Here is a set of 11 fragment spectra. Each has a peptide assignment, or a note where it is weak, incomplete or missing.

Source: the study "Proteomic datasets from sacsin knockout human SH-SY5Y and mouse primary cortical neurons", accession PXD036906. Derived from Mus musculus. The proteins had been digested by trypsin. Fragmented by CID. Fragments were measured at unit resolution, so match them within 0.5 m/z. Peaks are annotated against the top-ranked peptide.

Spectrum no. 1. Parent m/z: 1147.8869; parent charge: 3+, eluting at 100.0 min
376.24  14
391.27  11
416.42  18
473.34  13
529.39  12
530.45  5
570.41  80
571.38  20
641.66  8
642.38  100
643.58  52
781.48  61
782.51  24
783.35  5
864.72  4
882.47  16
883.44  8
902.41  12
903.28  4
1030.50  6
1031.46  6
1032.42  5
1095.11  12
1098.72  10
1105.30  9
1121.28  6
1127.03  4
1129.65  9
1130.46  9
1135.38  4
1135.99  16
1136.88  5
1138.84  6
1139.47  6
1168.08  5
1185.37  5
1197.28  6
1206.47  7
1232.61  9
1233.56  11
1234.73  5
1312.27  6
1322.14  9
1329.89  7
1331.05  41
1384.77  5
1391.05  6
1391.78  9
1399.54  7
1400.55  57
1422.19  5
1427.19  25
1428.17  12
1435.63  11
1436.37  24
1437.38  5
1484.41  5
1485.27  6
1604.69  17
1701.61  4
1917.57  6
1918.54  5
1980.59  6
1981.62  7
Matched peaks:
376.24,y1
473.34,y2
570.41,y3
781.48,y5
391.27,y5++
882.47,y6
1098.72,y8
1399.54,y23++
416.42,b2
529.39,b3
642.38,b4
902.41,b6
1030.50,b7
1232.61,b9
1435.63,b24++
1484.41,b25++
530.45,b3 13C
571.38,y3 13C
643.58,b4 13C
782.51,y5 13C
883.44,y6 13C
903.28,b6 13C
Best hit: [TMT6plex]-ADLIPYQDSPEDQDYSSTSSETPNPPK[TMT6plex] with an M+2 precursor, probability 98%

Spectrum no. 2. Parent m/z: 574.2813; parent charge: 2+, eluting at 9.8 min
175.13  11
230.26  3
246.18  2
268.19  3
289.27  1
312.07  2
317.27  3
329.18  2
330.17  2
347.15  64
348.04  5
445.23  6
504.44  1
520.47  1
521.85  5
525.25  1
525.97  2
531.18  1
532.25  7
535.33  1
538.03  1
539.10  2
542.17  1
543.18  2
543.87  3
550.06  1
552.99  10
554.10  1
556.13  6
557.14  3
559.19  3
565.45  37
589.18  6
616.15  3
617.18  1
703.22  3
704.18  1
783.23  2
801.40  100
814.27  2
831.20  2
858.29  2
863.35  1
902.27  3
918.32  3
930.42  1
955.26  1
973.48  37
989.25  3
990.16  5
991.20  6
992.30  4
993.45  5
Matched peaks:
175.13,y1
347.15,y3
559.19,y5
616.15,y6
703.22,y7
317.27,b1
445.23,b2
532.25,b3
589.18,b4
801.40,b6
973.48,b8
330.17,y3-NH3
565.45,precursor-H2O++
617.18,y6 13C
704.18,y7 13C
Best hit: [TMT6plex]-SQSGPN[Deamidated]GDR, probability 99%
Precursor error: +1.1 ppm

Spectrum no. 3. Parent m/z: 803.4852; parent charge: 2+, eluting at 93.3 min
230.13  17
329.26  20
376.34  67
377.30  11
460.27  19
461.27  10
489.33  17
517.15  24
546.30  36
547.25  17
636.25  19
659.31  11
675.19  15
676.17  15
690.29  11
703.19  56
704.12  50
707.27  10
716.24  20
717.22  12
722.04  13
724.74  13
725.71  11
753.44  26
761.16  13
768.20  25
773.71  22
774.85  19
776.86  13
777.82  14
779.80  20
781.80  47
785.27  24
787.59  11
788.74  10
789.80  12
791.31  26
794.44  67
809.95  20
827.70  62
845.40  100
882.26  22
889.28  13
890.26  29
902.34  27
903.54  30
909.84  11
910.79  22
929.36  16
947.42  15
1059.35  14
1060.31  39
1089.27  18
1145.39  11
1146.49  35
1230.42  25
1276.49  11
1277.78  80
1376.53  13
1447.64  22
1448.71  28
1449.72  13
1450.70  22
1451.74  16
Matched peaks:
376.34,y1
489.33,y2
546.30,y3
659.31,y4
716.24,y5
902.34,y7
1145.39,y9
1276.49,y10
329.26,b1
460.27,b2
517.15,b3
703.19,b4
889.28,b6
1059.35,b8
675.19,a4
377.30,y1 13C
547.25,y3 13C
717.22,y5 13C
Best hit: [TMT6plex]-VMGWVSGLGLK[TMT6plex] with an M+1 precursor, probability 99%

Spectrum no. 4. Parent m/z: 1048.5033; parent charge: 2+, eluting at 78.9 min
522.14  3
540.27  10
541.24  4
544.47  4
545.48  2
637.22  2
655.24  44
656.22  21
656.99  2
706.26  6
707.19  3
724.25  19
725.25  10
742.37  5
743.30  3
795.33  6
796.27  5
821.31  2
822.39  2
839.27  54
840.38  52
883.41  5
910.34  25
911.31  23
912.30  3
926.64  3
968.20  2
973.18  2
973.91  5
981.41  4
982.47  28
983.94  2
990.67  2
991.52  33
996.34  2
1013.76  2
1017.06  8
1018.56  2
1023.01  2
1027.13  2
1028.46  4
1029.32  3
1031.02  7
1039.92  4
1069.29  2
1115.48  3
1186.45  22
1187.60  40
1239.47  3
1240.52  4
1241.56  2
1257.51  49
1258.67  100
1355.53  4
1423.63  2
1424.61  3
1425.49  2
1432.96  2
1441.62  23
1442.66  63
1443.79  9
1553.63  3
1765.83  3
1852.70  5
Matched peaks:
655.24,y6
839.27,y8
910.34,y9
981.41,y10
742.37,b6
1028.46,b9
1115.48,b10
1186.45,b11
1257.51,b12
1441.62,b14
540.27,y5-H2O
637.22,y6-H2O
821.31,y8-H2O
1240.52,b12-NH3
1423.63,b14-H2O
1424.61,b14-NH3
724.25,y7-H2O or b6-H2O
541.24,y5-H2O 13C
656.22,y6 13C
743.30,b6 13C
1029.32,b9 13C
1241.56,b12-NH3 13C
1425.49,b14-NH3 13C
Best hit: [TMT6plex]-LGGSPTN[Deamidated]GNSAAPSPPESEP, probability 65%; alternatively [TMT6plex]-LGGSPTNGN[Deamidated]SAAPSPPESEP, probability 10%

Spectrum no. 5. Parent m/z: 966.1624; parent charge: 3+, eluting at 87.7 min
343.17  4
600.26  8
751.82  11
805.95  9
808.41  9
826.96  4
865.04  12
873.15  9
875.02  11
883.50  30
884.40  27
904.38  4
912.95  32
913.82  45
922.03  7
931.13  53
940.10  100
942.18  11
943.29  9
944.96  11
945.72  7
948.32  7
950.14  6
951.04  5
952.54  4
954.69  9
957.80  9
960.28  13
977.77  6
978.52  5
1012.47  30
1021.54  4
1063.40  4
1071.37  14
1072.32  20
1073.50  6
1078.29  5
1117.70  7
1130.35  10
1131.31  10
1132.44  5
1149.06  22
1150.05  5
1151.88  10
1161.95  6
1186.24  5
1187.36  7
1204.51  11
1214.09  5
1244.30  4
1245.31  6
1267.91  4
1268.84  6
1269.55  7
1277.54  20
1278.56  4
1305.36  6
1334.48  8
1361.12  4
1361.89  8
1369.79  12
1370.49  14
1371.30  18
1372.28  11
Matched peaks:
942.18,y8
1071.37,y9
883.50,y15++
1149.06,y21++
1277.54,y23++
343.17,b1
600.26,b3
873.15,b6
1130.35,b9
1244.30,b10
805.95,b13++
912.95,b15++
1361.12,b23++
Best hit: [TMT6plex]-LQEGSEGAENPLRVDESLFSYGLR with an M+1 precursor, probability 90%

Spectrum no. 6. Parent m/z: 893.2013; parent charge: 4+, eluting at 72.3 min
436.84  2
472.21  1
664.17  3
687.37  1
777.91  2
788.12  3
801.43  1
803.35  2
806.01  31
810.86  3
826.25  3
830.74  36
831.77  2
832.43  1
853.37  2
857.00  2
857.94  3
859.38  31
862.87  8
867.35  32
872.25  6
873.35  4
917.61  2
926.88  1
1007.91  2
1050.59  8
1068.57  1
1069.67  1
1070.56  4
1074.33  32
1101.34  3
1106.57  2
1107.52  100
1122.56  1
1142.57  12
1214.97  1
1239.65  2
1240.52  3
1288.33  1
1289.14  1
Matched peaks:
1074.33,y18++
Best hit: [TMT6plex]-IEPFSSPPELPDVM[Carbamidomethyl]K[TMT6plex]PQDSGGSANEQAVQ, probability 25%; alternatively [TMT6plex]-IEPFSSPPELPDVMK[TMT6plex]PQD[Carbamidomethyl]SGGSANEQAVQ, probability 5%

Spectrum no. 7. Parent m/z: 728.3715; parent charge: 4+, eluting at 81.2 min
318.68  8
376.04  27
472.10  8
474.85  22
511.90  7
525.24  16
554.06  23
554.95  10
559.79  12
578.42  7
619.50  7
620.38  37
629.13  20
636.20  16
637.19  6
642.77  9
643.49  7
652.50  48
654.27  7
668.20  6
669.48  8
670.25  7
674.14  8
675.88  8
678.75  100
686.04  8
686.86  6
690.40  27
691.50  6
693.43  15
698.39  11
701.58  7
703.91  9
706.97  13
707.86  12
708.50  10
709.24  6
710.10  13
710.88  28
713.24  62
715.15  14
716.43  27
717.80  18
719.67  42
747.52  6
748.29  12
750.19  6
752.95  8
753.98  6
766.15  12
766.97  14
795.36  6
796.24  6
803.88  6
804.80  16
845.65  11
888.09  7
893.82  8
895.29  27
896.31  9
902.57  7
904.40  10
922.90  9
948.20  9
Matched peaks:
636.20,y3
318.68,y3++
652.50,y9++
888.09,y13++
690.40,b10++
902.57,b14++
376.04,y1 or y4++
637.19,y3 13C
Best hit: [TMT6plex]-SQFEQVTSNEDLPVPMENPYK[TMT6plex], probability 90%
Precursor error: +1.6 ppm

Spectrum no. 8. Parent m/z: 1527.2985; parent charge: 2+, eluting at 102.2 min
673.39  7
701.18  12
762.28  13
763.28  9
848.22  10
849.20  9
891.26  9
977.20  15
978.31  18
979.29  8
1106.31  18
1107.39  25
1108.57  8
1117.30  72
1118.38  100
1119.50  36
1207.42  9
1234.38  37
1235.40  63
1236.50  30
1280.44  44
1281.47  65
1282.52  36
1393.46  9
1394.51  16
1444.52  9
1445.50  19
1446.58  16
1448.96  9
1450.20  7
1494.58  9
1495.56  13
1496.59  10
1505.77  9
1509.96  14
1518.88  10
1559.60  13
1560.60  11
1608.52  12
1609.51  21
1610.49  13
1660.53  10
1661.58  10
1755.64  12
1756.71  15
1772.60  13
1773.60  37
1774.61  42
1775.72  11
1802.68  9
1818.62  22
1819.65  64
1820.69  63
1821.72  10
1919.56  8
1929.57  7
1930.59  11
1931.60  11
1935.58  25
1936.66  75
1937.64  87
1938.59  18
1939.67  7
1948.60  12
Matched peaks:
762.28,y5
891.26,y6
1117.30,y8
1280.44,y9
1393.46,y10
1494.58,y11
1609.51,y12
1819.65,y14
701.18,b5
848.22,b6
977.20,b7
1106.31,b8
1234.38,b9
1444.52,b11
1559.60,b12
1660.53,b13
1773.60,b14
1936.66,b15
1802.68,y14-NH3
1755.64,b14-H2O
1756.71,b14-NH3
1919.56,b15-NH3
1560.60,b12 13C
1610.49,y12 13C
1661.58,b13 13C
1774.61,b14 13C
1820.69,y14 13C
1937.64,b15 13C
Best hit: [TMT6plex]-GFGPIFEEQPIN[Deamidated]TIYPEESLEGK[TMT6plex], probability 60%; alternatively [TMT6plex]-GFGPIFEEQPINTIYPEESLEGK[TMT6plex] with an M+1 precursor, probability 20%; alternatively [TMT6plex]-GFGPIFEEQ[Deamidated]PINTIYPEESLEGK[TMT6plex], probability 10%

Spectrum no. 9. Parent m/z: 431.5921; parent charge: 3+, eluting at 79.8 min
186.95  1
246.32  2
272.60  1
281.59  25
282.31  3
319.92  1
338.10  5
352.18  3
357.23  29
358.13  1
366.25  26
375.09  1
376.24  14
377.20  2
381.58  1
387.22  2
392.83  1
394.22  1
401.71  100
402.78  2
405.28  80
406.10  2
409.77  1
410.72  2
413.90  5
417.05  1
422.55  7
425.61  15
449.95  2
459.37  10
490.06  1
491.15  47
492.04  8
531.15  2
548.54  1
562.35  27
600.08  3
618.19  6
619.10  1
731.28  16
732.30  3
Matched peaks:
376.24,y1
491.15,y2
562.35,y3
281.59,y3++
338.10,y4++
531.15,b3
618.19,b4
731.28,b5
366.25,b5++
401.71,b6++
459.37,b7++
357.23,b5-H2O++
425.61,precursor-H2O+++
377.20,y1 13C
492.04,y2 13C
619.10,b4 13C
732.30,b5 13C
Best hit: [TMT6plex]-PGFSIADK[TMT6plex], probability 80%

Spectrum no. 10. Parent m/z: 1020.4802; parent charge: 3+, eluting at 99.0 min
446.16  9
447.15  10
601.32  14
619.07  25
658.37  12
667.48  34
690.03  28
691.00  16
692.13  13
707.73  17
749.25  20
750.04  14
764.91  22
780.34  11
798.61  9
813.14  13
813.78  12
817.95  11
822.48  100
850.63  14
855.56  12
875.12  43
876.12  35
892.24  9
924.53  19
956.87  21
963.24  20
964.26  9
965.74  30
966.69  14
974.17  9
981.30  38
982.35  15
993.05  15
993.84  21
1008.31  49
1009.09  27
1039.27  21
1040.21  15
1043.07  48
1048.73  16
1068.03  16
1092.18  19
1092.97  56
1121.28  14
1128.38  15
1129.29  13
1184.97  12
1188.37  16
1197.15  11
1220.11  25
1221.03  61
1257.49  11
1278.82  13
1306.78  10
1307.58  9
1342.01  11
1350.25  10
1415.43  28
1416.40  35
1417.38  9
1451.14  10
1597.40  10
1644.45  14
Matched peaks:
447.15,y4
619.07,y6
690.03,y7
817.95,y8
875.12,y9
974.17,y10
1188.37,y12
855.56,b13++
993.05,b15++
1092.18,b17++
1220.11,b20++
981.30,y19-H2O++
691.00,y7 13C
Best hit: [TMT6plex]-YALDPEC[Carbamidomethyl]AGQYVLC[Carbamidomethyl]DVVGQAGDSGQR with an M+2 precursor, probability 90%

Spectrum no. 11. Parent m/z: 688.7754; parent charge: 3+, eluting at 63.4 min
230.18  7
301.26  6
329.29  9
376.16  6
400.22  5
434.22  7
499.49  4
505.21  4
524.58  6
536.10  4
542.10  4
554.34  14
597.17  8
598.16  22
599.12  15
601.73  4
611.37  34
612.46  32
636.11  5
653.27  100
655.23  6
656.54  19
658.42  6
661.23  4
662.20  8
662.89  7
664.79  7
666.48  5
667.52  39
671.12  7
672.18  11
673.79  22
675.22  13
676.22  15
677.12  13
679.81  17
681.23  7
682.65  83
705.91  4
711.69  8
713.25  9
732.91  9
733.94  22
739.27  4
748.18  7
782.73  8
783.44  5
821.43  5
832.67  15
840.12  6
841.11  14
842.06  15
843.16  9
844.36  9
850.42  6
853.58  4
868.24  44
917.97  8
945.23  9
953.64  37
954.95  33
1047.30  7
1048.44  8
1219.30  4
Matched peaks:
376.16,y1
733.94,y11++
832.67,y13++
868.24,y14++
329.29,b1
400.22,b2
499.49,b3
711.69,b5
844.36,b14++
301.26,a1
682.65,precursor-H2O+++
Best hit: [TMT6plex]-VAVVIRPPLTQGNLK[TMT6plex] with an M+1 precursor, probability 65%; alternatively [TMT6plex]-GIVVLTRSFK[TMT6plex]EK[TMT6plex], probability 15%